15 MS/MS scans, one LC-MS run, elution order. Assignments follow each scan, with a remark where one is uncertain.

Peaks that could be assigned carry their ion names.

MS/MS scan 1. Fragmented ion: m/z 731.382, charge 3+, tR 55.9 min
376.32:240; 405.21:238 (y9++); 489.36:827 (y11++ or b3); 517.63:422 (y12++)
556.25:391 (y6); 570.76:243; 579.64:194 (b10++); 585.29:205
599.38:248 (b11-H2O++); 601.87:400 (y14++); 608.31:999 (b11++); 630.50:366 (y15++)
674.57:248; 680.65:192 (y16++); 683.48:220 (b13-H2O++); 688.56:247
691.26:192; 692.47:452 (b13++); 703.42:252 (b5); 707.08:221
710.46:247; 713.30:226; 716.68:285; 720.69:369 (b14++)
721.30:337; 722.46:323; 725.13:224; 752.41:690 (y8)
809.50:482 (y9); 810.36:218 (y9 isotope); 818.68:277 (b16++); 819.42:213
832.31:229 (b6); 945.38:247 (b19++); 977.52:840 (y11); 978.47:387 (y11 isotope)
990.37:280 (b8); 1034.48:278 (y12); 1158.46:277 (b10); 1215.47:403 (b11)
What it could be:
- (tmt)-SGDR(cit)GETGPAGPAGPVGPVGAR [90%]
Calculated monoisotopic mass: 2191.1184 Da | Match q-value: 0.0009 | Protein match: Collagen alpha-1(I) chain (COL1A1, P02452) | Precursor neutral mass: 2191.124 Da | Residues the ladder does not order: S1-G5, P9-A10, P12-A13, P15-V16, G17-V19, G20-R22

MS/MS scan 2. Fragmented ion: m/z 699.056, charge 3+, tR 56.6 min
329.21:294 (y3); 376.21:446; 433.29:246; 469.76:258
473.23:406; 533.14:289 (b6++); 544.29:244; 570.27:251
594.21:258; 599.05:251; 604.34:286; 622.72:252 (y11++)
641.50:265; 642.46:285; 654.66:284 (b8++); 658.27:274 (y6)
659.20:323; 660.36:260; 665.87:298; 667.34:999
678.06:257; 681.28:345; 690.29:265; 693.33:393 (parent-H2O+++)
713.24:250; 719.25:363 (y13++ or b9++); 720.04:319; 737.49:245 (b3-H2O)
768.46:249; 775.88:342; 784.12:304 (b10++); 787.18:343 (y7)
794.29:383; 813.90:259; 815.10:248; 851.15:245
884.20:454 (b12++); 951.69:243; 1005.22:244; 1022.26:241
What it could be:
- (tmt)-K(tmt)APPLVEN(deam)EEAEPGR [40%]
Precursor neutral mass: 2094.146 Da

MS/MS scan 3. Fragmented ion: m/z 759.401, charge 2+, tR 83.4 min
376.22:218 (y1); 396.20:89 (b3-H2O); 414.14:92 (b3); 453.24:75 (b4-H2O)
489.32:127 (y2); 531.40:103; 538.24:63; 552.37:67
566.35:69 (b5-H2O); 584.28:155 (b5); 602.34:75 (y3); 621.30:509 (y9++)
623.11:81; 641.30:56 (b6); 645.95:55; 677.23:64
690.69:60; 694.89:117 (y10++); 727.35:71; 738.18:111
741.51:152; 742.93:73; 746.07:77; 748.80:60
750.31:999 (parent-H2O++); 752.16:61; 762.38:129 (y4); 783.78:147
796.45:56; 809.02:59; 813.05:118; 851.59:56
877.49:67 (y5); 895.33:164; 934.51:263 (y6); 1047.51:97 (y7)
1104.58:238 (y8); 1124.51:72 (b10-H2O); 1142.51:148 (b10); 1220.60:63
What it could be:
- EFHGLGDC(cam)IIK(tmt) [99%]
Calculated monoisotopic mass: 1516.7911 Da | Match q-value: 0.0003 | Protein match: ADP/ATP translocase 1 (SLC25A4, P12235) | Precursor neutral mass: 1516.787 Da | Residues the ladder does not order: none

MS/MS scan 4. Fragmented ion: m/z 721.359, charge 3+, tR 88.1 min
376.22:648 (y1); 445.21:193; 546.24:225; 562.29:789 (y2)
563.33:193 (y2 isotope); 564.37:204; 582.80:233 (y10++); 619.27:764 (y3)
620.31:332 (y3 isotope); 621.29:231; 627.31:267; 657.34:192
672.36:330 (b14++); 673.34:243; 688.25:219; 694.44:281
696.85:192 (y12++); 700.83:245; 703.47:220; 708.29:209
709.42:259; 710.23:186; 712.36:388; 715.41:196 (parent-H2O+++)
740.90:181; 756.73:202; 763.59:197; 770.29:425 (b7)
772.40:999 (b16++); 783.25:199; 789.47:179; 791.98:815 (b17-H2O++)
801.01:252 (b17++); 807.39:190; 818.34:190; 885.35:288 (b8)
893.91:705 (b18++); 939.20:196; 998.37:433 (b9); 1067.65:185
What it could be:
- EPNSENVDISSGGGVTGWK(tmt) [90%]
Calculated monoisotopic mass: 2161.0490 Da | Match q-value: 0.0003 | Protein match: Ras-related protein Rab-10 (RAB10, P61026) | Precursor neutral mass: 2161.055 Da | Residues the ladder does not order: E1-V7, S10-G14, V15-T16

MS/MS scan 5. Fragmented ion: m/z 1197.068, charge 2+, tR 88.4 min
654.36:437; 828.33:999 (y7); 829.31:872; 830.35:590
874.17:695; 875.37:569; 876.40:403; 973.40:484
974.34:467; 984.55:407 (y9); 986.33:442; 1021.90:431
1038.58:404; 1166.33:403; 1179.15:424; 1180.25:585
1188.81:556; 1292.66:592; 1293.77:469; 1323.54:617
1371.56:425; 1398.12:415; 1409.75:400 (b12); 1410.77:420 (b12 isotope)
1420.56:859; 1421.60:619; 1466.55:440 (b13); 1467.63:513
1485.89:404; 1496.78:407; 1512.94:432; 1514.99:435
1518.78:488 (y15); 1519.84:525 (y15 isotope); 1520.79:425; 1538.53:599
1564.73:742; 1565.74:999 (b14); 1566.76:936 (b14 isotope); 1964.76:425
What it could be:
- (tmt)-AEN(deam)NSEVGASGYGVPGPTWDR [20%]
- (tmt)-AENN(deam)SEVGASGYGVPGPTWDR [10%]
The doubt is over which residue is modified.
Precursor neutral mass: 2392.121 Da

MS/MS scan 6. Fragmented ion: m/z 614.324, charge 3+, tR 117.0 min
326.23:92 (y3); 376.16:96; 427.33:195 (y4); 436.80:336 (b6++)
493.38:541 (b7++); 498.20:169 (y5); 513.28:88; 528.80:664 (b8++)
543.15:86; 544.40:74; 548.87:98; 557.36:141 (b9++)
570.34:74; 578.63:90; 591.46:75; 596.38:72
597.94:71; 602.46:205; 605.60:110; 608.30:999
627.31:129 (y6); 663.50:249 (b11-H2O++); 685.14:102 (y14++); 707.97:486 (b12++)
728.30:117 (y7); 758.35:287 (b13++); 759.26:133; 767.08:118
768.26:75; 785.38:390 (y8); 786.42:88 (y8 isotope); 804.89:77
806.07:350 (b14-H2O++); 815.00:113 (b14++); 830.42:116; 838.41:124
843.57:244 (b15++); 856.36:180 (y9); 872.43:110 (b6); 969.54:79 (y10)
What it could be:
- (tmt)-DQASQLLAGTEATLGH [99%]
Calculated monoisotopic mass: 1839.9529 Da | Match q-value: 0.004 | Protein match: Laminin subunit alpha-5 (LAMA5, O15230) | Precursor neutral mass: 1839.950 Da | Residues the ladder does not order: D1-Q2, A3-L6

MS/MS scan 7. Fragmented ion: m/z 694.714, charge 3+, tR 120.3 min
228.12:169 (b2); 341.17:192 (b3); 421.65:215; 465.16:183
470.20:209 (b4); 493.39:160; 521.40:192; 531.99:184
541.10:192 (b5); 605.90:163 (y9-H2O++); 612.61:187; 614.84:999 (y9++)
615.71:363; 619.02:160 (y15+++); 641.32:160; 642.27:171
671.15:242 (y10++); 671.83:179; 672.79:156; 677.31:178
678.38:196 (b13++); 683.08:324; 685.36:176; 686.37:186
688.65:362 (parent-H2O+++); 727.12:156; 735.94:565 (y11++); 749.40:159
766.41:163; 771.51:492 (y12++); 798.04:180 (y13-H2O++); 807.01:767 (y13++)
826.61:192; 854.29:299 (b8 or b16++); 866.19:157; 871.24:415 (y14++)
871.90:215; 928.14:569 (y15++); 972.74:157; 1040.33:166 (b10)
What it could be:
- INLEAAELGEISDIHTK(tmt) [99%]
Calculated monoisotopic mass: 2081.1207 Da | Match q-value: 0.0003 | Protein match: Serine/threonine-protein kinase TBK1 (TBK1, Q9UHD2) | Precursor neutral mass: 2081.120 Da | Residues the ladder does not order: I1-N2, G9-E10, I11-D13, I14-K17

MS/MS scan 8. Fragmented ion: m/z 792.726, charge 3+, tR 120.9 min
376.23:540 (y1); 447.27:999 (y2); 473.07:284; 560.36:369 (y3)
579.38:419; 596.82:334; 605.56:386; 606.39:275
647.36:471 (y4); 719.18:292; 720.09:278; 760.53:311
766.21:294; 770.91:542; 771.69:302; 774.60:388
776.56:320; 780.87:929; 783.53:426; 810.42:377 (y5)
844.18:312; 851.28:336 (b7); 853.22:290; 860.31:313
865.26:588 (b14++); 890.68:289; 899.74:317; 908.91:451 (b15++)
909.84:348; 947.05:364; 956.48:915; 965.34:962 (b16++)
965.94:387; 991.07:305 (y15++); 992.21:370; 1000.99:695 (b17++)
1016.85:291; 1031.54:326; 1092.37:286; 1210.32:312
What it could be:
- EHENDPEM(ox)LVDLQYSLAK(tmt) [90%]
- EHENDP(ox)EMLVDLQYSLAK(tmt) [10%]
The doubt is over which residue is modified.
Calculated monoisotopic mass: 2375.1518 Da | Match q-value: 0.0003 | Protein match: Dedicator of cytokinesis protein 9 (DOCK9, Q9BZ29) | Precursor neutral mass: 2375.156 Da | Residues the ladder does not order: E1-E3, N4-E7, M8-Q13

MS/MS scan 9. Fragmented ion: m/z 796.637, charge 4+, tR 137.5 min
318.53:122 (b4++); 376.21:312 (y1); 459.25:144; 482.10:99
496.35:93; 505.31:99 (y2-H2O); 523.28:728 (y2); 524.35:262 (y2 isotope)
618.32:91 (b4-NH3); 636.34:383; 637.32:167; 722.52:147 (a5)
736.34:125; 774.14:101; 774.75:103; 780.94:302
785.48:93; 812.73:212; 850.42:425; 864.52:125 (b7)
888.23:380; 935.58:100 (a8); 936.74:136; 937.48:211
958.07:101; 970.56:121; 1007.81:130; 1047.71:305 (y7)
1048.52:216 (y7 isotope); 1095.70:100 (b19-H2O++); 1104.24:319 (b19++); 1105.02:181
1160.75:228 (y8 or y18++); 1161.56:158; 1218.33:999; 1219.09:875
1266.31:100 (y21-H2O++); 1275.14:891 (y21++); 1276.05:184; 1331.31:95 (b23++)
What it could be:
- (tmt)-FNGSDGGVSWSPMDDELLAQPQ(deam)VM(ox)K(tmt) [45%]
- (tmt)-FNGSDGGVSWSPMDDELLAQ(deam)PQVM(ox)K(tmt) [40%]
- (tmt)-SHNSC(cam)ESGK(tmt)DPM(ox)IQEEENNFK(tmt) [5%]
Protein match: SEC14 domain and spectrin repeat-containing protein 1 (SESTD1, Q86VW0) | Precursor neutral mass: 3182.519 Da

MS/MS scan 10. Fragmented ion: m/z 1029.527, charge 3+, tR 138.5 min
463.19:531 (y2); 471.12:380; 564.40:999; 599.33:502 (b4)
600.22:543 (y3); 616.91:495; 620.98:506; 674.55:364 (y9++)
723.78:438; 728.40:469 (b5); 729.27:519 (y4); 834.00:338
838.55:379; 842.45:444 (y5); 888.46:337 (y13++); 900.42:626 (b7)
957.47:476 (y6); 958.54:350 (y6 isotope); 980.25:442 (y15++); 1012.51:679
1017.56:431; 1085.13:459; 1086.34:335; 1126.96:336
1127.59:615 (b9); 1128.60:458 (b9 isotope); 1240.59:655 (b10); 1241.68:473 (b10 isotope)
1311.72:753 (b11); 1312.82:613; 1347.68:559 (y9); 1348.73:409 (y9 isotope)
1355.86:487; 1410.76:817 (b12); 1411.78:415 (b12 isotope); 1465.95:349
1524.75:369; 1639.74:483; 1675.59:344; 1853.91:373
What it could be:
- (tmt)-AGLQEGDQVLAVN(deam)DVDFQDIEHSK(tmt) [50%]
- (tmt)-AGLQEGDQVLAVNDVDFQ(deam)DIEHSK(tmt) [30%]
The doubt is over which residue is modified.
Protein match: PDZ domain-containing protein 11 (PDZD11, Q5EBL8) | Precursor neutral mass: 3085.559 Da

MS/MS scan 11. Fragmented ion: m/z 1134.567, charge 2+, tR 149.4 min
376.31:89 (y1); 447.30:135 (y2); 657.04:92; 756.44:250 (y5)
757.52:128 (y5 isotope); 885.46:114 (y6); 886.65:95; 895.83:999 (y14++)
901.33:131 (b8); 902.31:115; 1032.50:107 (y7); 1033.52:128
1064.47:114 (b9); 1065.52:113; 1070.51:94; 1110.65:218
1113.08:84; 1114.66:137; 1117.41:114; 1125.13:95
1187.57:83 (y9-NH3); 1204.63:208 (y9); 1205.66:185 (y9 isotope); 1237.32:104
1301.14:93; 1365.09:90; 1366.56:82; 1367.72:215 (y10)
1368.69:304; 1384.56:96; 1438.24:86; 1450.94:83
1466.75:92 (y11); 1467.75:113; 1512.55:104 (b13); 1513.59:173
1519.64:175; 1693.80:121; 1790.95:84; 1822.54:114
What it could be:
- FSDEPPEVYGDFEPLVAK(tmt) [99%]
Calculated monoisotopic mass: 2267.1201 Da | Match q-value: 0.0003 | Protein match: Torsin-1A-interacting protein 1 (TOR1AIP1, Q5JTV8) | Precursor neutral mass: 2267.119 Da | Residues the ladder does not order: F1-E4, P5-E7, G10-D11, P14-V16

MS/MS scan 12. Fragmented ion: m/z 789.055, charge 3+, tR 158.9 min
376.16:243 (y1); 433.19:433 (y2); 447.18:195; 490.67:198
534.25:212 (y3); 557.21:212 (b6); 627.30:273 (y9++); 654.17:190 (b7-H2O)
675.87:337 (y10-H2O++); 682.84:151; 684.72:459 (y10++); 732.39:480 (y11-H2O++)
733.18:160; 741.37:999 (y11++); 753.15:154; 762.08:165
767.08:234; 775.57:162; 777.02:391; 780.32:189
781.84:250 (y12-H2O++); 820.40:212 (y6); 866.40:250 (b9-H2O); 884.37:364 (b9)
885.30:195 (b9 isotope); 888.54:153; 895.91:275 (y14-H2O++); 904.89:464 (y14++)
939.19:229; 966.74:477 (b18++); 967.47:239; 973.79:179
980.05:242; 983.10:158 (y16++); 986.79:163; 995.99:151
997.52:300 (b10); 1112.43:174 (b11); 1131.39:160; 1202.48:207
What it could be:
- ISAEGVDIVLDC(cam)LC(cam)GDNTGK(tmt) [99%]
Calculated monoisotopic mass: 2364.1504 Da | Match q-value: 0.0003 | Protein match: Synaptic vesicle membrane protein VAT-1 homolog-like (VAT1L, Q9HCJ6) | Precursor neutral mass: 2364.143 Da | Residues the ladder does not order: I1-E4, G5-V6, D7-V9, C12-C14, G15-N17

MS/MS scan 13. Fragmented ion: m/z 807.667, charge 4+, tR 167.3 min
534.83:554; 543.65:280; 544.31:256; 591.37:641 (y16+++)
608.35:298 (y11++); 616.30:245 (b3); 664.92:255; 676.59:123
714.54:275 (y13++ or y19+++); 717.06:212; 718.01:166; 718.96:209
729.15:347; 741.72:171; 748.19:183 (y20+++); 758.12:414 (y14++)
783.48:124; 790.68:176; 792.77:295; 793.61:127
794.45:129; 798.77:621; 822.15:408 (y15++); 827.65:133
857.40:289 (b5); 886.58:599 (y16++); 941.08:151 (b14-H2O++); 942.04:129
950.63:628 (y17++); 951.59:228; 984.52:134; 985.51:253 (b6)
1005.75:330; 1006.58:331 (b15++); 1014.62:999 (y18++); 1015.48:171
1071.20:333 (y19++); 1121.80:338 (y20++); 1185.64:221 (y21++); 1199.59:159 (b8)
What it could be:
- (tmt)-EQELQQTLQQEQSVLDQLRGEAEAAR isolated at M+1 [90%]
Calculated monoisotopic mass: 3225.6429 Da | Protein match: Plectin (PLEC, Q15149) | Precursor neutral mass: 3226.639 Da (M+1 peak) | Residues the ladder does not order: E1-E3, L4-Q5, S13-L15, D16-R26

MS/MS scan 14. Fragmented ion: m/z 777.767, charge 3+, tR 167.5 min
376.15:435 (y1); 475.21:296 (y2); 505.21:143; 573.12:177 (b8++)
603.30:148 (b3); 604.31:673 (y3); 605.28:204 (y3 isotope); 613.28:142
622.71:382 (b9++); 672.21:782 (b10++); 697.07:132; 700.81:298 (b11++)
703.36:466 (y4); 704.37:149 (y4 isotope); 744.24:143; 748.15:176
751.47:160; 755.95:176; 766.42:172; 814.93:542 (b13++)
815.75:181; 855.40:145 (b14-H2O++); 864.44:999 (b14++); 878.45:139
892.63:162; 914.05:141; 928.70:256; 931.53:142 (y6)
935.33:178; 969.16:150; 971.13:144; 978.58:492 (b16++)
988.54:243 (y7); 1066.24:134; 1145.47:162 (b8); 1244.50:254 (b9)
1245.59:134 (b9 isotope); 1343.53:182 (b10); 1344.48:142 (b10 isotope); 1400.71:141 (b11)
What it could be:
- (tmt)-MQ(deam)INAEEVVVGDLVEVK(tmt) [70%]
- (tmt)-MQIN(deam)AEEVVVGDLVEVK(tmt) [25%]
The doubt is over which residue is modified.
Protein match: Sodium/potassium-transporting ATPase subunit alpha-2 (ATP1A2, P50993) | Precursor neutral mass: 2330.279 Da

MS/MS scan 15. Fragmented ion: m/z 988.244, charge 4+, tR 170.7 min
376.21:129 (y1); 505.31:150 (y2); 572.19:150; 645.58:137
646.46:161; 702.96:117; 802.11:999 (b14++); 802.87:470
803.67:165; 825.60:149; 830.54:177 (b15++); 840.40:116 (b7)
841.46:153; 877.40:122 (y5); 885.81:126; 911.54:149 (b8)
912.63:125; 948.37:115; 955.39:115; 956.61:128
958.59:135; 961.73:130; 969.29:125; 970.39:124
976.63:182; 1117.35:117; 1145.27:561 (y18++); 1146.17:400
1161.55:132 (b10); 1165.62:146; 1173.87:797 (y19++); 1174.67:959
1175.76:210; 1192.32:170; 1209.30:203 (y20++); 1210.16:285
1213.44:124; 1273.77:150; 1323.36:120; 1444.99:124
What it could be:
- (tmt)-DAGPNGVASYELQAGPEAQELFGLQVAEDQEEK(tmt) isolated at M+2 [65%]
- (tmt)-DAGPN(deam)GVASYELQAGPEAQELFGLQVAEDQEEK(tmt) isolated at M+1 [15%]
Either deamidation, or the instrument picked a heavier isotope.
Protein match: Protocadherin-1 (PCDH1, Q08174) | Precursor neutral mass: 3948.947 Da (M+2 peak)

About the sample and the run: Sampled organism(s): Homo sapiens. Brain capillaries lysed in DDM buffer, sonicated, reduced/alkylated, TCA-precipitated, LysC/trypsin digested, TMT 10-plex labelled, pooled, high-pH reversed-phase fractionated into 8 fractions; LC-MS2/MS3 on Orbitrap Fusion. enzyme=trypsin. Instrument: Orbitrap Fusion; fragmentation: CID. Expect fragment mass errors of up to 0.5 m/z.